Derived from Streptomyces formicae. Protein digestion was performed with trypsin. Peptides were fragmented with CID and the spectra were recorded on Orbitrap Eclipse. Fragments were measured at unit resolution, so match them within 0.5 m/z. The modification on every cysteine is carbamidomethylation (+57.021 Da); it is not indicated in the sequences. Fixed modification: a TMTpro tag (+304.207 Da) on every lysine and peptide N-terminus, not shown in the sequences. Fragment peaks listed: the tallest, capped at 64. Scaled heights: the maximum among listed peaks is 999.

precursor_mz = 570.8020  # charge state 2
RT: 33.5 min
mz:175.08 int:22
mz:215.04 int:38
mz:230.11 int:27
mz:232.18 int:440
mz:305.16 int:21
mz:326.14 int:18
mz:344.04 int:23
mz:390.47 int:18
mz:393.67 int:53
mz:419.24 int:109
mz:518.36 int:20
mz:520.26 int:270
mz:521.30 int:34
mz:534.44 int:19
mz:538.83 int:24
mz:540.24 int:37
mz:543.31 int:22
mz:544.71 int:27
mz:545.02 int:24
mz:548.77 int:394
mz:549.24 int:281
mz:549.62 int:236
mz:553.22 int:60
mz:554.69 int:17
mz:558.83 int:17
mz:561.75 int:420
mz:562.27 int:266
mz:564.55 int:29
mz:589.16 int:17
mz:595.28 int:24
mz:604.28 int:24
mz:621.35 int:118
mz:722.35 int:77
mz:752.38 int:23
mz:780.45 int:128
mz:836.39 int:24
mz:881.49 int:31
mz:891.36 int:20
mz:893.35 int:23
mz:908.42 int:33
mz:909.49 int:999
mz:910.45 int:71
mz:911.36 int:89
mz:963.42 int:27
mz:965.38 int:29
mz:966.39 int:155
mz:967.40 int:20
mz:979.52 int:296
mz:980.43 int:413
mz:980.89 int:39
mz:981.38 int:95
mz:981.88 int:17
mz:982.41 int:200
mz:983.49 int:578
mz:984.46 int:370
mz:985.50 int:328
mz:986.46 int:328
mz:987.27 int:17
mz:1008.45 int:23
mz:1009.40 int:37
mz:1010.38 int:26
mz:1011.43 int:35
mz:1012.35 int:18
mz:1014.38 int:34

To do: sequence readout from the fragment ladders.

Precursor: m/z 570.8020; charge: 2+; neutral mass: 1139.589 Da.

From the C-terminus, the y series, with water plus one proton (19.018) as its origin:
y1 175.08: +156.06 = R
y2 232.18: +57.10 = G
y(n) 621.35: +389.17 = a stretch that the mass alone does not identify
y(n) 722.35: +101.00 = T
The gap from the last y ion to the whole peptide (MH+) is 418.25, which corresponds to N with the terminal +304.21

b-ion ladder, read starting at the N-terminus, from a single proton (1.007):
b1 419.24: +418.23 = N with the terminal +304.21
b2 520.26: +101.02 = T
b4 780.45: +260.19 = a gap that fits E + M, or F + L/I, or L/I + M(+15.99), or P + Y (order open)
b5 909.49: +129.04 = E
b6 966.39: +56.90 = G
What is left from the last b ion to MH+ less water: 156.20 = R

What the steps support is NT[260.19]EGR; they leave the rest open.

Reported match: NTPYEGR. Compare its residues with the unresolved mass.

260.19 = PY (calculated 260.116)
Its calculated mass is 1139.590 Da, and the precursor gives 1139.589.

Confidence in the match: very strong
Fragment ions: 175.08 is y1+ +R; 232.18 is y2+ +G; 621.35 is y5+ +PYE; 722.35 is y6+ +T; 419.24 is b1+ +N; 520.26 is b2+ +T; 780.45 is b4+ +PY; 909.49 is b5+ +E; 966.39 is b6+ +G; 215.04 is y2-NH3+; 604.28 is y5-NH3+; 881.49 is a5+; 561.75 is precursor-H2O++; 521.30 is b2+ isotope; 910.45 is b5+ isotope; 967.40 is b6+ isotope